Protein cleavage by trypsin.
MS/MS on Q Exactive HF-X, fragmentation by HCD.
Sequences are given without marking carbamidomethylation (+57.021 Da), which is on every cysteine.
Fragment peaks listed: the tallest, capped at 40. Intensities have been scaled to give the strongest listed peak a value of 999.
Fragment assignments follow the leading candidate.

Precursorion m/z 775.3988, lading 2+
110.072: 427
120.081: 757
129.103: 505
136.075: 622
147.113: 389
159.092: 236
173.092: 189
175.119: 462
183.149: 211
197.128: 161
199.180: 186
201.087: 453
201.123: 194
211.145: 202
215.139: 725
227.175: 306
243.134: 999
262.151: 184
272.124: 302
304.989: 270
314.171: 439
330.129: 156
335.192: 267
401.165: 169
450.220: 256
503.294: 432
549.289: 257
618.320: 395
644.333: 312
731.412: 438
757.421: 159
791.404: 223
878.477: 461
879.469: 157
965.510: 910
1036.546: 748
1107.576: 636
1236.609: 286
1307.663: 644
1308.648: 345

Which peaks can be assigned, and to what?
175.119 [y1 +R], 262.151 [y2 +S], 503.294 [y4 +QI], 618.320 [y5 +D], 731.412 [y6 +L], 878.477 [y7 +F], 965.510 [y8 +S], 1036.546 [y9 +A], 1107.576 [y10 +A], 1236.609 [y11 +E], 1307.663 [y12 +A], 243.134 [b2 +IE], 314.171 [b3 +A], 215.139 [a2], 173.092 [internal-EA-CO], 201.087 [internal-EA], 201.123 [internal-IS], 272.124 [internal-AEA], 330.129 [internal-EAE], 401.165 [internal-EAEA], 120.081 [imm(F)]

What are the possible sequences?
IEAEAASFLDQISR
Probability correct: 0.99
Not ruled out: none